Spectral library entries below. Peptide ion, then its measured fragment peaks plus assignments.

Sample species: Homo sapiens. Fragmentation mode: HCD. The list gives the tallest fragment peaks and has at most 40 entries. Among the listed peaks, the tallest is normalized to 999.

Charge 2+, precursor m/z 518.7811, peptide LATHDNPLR
129.102, 208; 130.086, 159; 134.027, 205; 136.076, 88; 143.081, 104;
147.113, 126; 157.133, 280 a2; 161.038, 116; 166.061, 118; 167.093, 95;
175.119, 510 y1; 179.048, 208; 185.128, 242 b2; 209.104, 95; 221.104, 88 int(TH-H2O);
231.043, 108; 235.119, 136; 239.114, 232 int(TH); 253.093, 132 int(HD); 288.204, 122 y2;
322.052, 112; 368.229, 113 y3-NH3; 376.196, 879 y6++; 385.255, 250 y3; 404.668, 207;
417.715, 119 y7-H2O++; 426.720, 345 y7++; 444.571, 118; 445.709, 375; 453.194, 210;
462.239, 188 y8++; 482.271, 116 y4-NH3; 484.251, 130; 499.298, 662 y4; 614.325, 999 y5;
671.273, 120; 751.384, 447 y6; 852.432, 414 y7; 905.386, 137; 923.468, 151 y8
Est. probability: 99%

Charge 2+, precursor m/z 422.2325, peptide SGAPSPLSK
129.102, 212 y1-H2O; 130.086, 133 y1-NH3; 136.076, 312; 143.118, 88; 145.061, 842 b2;
147.113, 201 y1; 148.076, 95; 167.082, 62 int(PS-H2O); 169.134, 93; 171.077, 243;
175.119, 138; 183.149, 88 int(PL-CO); 185.092, 182 int(PS); 193.097, 242; 197.128, 48;
198.124, 66; 211.144, 80 int(PL); 216.098, 152 b3; 226.119, 423 int(GAP); 234.145, 252 y2;
247.108, 83; 253.166, 60; 264.134, 88; 280.165, 89 int(SPL-H2O); 298.176, 152 int(SPL);
314.687, 464 y6++; 347.228, 63 y3; 367.234, 75; 395.228, 112 int(PSPL); 426.271, 86 y4-H2O;
444.281, 999 y4; 482.260, 75 int(PSPLS); 513.303, 81 y5-H2O; 531.313, 405 y5; 541.298, 93;
572.322, 72; 610.357, 125 y6-H2O; 628.366, 863 y6; 699.403, 54 y7; 756.422, 67 y8
Est. probability: 99%

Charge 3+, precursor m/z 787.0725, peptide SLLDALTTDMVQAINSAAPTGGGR
173.128, 327 a2; 201.123, 313 b2; 202.082, 65 int(NS); 228.134, 98 int(VQ); 272.645, 115 y6++;
273.119, 55 int(NSA); 300.155, 92 int(LDA); 314.208, 74 b3; 318.129, 57 int(TTD); 346.182, 83 y4;
369.177, 98; 387.188, 81; 411.223, 72 b4-H2O; 429.234, 97 b4; 447.238, 60;
482.260, 173 b5-H2O; 484.247, 63; 500.272, 181 b5; 527.259, 80 y6-NH3; 544.284, 999 y6;
595.346, 71 b6-H2O; 613.358, 130 b6; 615.322, 621 y7; 686.357, 392 y8; 714.409, 70 b7;
747.334, 62; 773.390, 460 y9; 860.422, 85; 869.425, 59 y10-H2O; 870.410, 204 y10-NH3;
887.433, 927 y10; 930.480, 130 b9; 983.499, 86 y11-NH3; 1000.515, 220 y11; 1054.525, 61 y12-NH3;
1061.518, 120 b10; 1071.555, 211 y12; 1160.583, 69 b11; 1182.593, 86 y13-NH3; 1199.617, 122 y13
Est. probability: 99%